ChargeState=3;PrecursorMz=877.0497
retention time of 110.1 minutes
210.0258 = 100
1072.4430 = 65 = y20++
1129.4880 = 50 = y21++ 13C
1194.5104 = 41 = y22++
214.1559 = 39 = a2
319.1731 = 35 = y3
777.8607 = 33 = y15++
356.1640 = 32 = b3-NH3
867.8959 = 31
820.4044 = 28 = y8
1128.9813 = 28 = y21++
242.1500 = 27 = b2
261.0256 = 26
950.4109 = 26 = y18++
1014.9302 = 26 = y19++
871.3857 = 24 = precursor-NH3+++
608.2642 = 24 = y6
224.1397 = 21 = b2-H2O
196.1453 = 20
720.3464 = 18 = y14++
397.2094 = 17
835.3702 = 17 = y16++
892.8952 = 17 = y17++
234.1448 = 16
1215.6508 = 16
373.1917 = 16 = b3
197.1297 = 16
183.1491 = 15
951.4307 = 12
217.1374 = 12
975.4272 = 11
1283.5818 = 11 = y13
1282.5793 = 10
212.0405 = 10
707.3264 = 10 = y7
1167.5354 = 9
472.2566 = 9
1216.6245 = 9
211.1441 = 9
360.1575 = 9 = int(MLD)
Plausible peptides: {"QLMLDEDDDDRFGGSDLVSSDGSR": "99%"}
Mods: none; Monoisotopic mass: 2628.1246 Da; Explained intensity: 63%; Backbone bonds with an ion: 14 of 23; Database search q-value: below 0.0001; Observed mass: 2628.127 Da

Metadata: The sample originates from Arabidopsis thaliana. The sample: material: seedlings, GFP immunoprecipitate. Digestion was done with trypsin. Instrument used: Q Exactive Plus.